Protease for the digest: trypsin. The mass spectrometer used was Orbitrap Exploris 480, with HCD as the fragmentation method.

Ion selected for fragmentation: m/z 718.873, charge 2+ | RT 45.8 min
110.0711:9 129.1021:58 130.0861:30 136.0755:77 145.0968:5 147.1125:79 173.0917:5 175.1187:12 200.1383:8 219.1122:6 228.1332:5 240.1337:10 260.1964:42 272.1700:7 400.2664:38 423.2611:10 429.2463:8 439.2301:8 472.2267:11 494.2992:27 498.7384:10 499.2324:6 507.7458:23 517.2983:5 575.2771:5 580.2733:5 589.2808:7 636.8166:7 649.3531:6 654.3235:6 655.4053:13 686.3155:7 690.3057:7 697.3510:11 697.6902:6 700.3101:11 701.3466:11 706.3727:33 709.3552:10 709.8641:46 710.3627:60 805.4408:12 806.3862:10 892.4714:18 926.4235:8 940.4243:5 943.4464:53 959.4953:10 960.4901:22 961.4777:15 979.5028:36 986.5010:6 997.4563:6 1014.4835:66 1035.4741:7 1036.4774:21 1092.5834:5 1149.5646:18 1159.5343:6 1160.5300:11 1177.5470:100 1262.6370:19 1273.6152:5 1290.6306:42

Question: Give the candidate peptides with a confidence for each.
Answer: QVLRDESDAYIK
Est. probability: 0.99

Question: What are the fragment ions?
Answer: 147.1125 -> y1, 260.1964 -> y2, 423.2611 -> y3, 494.2992 -> y4, 940.4243 -> y8, 228.1332 -> b2, 943.4464 -> b8, 472.2267 -> b8++, 1014.4835 -> b9, 507.7458 -> b9++, 1177.5470 -> b10, 589.2808 -> b10++, 1290.6306 -> b11, 129.1021 -> y1-H2O, 130.0861 -> y1-NH3, 926.4235 -> b8-NH3, 997.4563 -> b9-NH3, 498.7384 -> b9-H2O++, 499.2324 -> b9-NH3++, 1159.5343 -> b10-H2O, 1160.5300 -> b10-NH3, 580.2733 -> b10-H2O++, 1273.6152 -> b11-NH3, 636.8166 -> b11-H2O++, 200.1383 -> a2, 1262.6370 -> a11, 709.8641 -> precursor-H2O++, 710.3627 -> precursor-NH3++, 136.0755 -> Y immonium

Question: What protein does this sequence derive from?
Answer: Prolyl tripeptidyl peptidase (ptpA_2, A0A6N2WFJ8, Bacteroides intestinalis), residues 378 to 389 (other genes whose proteins hold it: 7).

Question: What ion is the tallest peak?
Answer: The identity of the m/z 1177.5470 peak is b10: the first 10 residues (QVLRDESDAY), charge 1+.